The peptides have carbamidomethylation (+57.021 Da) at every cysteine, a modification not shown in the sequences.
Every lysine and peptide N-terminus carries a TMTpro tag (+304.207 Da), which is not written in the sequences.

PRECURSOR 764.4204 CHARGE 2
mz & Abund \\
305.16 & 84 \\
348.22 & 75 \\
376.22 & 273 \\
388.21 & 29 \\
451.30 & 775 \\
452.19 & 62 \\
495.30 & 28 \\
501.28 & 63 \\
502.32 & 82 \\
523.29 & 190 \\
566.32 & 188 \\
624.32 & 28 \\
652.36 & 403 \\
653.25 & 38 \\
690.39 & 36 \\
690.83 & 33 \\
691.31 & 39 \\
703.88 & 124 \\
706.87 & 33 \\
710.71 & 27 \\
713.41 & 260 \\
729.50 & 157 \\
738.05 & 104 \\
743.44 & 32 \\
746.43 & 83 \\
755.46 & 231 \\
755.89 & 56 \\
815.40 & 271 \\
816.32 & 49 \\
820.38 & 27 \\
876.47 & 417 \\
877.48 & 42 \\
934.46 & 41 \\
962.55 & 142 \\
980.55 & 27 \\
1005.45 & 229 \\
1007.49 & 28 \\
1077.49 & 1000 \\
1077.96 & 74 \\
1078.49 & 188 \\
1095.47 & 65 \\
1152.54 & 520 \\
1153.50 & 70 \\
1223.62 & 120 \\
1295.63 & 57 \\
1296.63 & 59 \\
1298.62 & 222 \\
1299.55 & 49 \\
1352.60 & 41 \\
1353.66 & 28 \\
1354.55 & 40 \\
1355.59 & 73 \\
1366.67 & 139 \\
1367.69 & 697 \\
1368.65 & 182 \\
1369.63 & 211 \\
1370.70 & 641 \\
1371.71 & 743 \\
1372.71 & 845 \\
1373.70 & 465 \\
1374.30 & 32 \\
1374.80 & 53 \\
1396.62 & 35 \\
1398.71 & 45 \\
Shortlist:
1. AFEYFDK - secure
Molecular formula: C61[13C]14H108N10[15N]4O19
Explained intensity: 46%
Cleavages seen: 6 of 6
Annotation: [(348.22, "a1"), (376.22, "b1"), (451.30, "y1"), (452.19, "y1 iso1"), (495.30, "a2"), (523.29, "b2"), (566.32, "y2"), (624.32, "a3"), (652.36, "b3"), (653.25, "b3 iso1"), (713.41, "y3"), (755.46, "p-H2O 2+"), (815.40, "b4"), (816.32, "b4 iso1"), (876.47, "y4"), (877.48, "y4 iso1"), (934.46, "a5"), (962.55, "b5"), (1005.45, "y5"), (1077.49, "b6"), (1152.54, "y6"), (1153.50, "y6 iso1")]

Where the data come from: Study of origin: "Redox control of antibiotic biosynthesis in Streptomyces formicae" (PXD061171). Source organism: Streptomyces formicae. Experimental condition: material: whole-cell biomass; medium: SFM agar; time: 5 days growth. For digestion, trypsin was used. These are CID spectra acquired on Orbitrap Eclipse. The fragment scans are low resolution (about ±0.5 m/z).